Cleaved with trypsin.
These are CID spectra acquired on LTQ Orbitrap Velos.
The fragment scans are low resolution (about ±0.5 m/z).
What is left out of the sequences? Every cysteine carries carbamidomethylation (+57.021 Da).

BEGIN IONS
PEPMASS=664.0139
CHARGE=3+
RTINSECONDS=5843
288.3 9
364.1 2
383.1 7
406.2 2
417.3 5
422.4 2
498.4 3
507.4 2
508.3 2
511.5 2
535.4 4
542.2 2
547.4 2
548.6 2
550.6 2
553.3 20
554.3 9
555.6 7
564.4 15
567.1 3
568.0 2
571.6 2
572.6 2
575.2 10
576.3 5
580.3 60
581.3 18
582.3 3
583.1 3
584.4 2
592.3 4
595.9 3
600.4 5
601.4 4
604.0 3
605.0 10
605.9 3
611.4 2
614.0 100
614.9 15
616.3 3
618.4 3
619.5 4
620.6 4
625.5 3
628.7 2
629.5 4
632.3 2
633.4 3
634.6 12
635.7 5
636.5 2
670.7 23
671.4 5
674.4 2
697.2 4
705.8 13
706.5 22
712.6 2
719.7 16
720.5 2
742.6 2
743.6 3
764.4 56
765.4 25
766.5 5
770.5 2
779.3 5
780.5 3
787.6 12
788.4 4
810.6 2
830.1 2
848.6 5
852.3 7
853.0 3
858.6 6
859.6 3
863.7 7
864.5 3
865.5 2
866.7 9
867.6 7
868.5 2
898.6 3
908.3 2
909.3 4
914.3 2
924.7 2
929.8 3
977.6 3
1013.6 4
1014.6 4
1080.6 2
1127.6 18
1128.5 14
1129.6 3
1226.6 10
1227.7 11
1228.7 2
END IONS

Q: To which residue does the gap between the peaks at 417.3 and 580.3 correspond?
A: Gap of 163.0 observed, consistent with residue mass 163.1 for tyrosine (Y).

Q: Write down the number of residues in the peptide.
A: The peptide is 18 residues long.

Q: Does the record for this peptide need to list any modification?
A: No, nothing to report.

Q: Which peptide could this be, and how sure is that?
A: IPSPGTPESFNVLAYELR, probability 99%

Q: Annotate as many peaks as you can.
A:
288.3: y2 +LR
417.3: y3 +E
580.3: y4 +Y
764.4: y6 +LA
977.6: y8 +NV
719.7: y12(2+)
553.3: b6
779.3: b8 +PE
1013.6: b10 +SF
1127.6: b11 +N
564.4: b11(2+)
1226.6: b12 +V
614.0: b12(2+)
705.8: b14(2+) +LA
787.6: b15(2+) +Y
632.3: b7-H2O
605.0: b12-H2O(2+)
670.7: b13(2+) or y11(2+)
554.3: b6 13C
581.3: y4 13C
765.4: y6 13C
780.5: b8 13C
1128.5: b11 13C

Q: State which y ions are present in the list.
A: y2, y3, y4, y6, y8 and y12.

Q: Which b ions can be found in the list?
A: b6, b8, b10, b11, b12, b14 and b15.